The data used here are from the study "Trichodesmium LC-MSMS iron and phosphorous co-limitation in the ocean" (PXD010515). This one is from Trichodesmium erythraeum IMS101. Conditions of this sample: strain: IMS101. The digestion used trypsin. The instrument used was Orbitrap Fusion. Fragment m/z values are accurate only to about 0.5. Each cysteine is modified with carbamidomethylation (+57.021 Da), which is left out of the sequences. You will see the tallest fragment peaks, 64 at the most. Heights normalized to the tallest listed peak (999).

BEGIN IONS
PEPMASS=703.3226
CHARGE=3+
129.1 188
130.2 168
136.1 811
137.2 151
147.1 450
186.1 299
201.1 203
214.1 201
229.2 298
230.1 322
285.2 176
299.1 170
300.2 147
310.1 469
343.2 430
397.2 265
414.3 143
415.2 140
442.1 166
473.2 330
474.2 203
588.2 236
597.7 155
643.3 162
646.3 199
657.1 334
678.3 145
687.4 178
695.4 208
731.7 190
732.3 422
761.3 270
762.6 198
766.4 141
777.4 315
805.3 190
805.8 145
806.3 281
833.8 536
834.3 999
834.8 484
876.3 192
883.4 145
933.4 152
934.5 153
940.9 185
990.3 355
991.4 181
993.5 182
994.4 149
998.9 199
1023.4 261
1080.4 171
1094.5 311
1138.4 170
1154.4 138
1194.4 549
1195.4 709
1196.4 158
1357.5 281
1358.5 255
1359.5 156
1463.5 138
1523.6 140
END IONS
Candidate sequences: {"IDNVGFGSGSSRDEVDYYK": 0.99}
Monoisotopic mass: 2106.9494 Da; Precursor error: -1.6 ppm; Explained intensity: 38%; Bond coverage: 11 of 18; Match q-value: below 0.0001; Observed mass: 2106.946 Da; Stretches of unproven order: I1-D2, G7-S10, S11-E14
Interpreted peaks: 834.3 [y15^2] | 136.1 [immonium Y] | 310.1 [y2] | 147.1 [y1] | 343.2 [b3] | 732.3 [y13^2] | 473.2 [y3] | 229.2 [b2] | 761.3 [b15^2] | 588.2 [y4] | 201.1 [a2] | 646.3 [b6] | 805.3 [y14^2] | 129.1 [y1-H2O] | 940.9 [y17^2] | 687.4 [y5] | 442.1 [b4] | 934.5 [b10] | 883.4 [y16^2] | 414.3 [a4]